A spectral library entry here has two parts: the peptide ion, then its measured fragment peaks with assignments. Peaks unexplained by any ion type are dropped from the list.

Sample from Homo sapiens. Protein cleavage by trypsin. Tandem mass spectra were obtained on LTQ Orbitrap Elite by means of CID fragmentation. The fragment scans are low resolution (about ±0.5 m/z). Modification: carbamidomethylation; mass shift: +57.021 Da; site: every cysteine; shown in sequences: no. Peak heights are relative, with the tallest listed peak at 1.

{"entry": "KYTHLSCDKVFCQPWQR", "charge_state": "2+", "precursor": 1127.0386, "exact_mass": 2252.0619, "ions": [[1248.7,1.00,"y(9)"],[1021.5,0.91,"y(7)"],[1610.8,0.66,"y(12)"],[1611.7,0.48,"y(12) iso1"],[1022.5,0.46,"y(7) iso1"],[874.4,0.41,"y(6)"],[1249.6,0.35,"y(9) iso1"],[1063.1,0.32,"y(16)^2"],[1005.5,0.32,"b(8)"],[1723.9,0.29,"y(13)"],[1232.7,0.25,"b(10)"],[1363.7,0.25,"y(10)"],[586.3,0.24,"y(4)"],[931.2,0.24,"y(14)^2"],[1668.9,0.23,"b(13) iso1"],[1214.7,0.22,"b(10)-18"],[1667.9,0.21,"b(13)"],[1539.8,0.20,"b(12)"],[1523.8,0.19,"y(11)"],[1364.6,0.17,"y(10) iso1"],[1379.7,0.17,"b(11)"],[1054.0,0.14,"y(16)-18^2"],[643.5,0.12,"b(5)"],[1524.8,0.11,"y(11) iso1"],[1724.8,0.11,"y(13) iso1"],[987.6,0.11,"b(8)-18"],[1233.8,0.10,"b(10) iso1"],[1006.4,0.09,"b(8) iso1"],[714.4,0.09,"y(5)"],[857.5,0.08,"y(6)-17"]]}
Certainty: very strong, 99%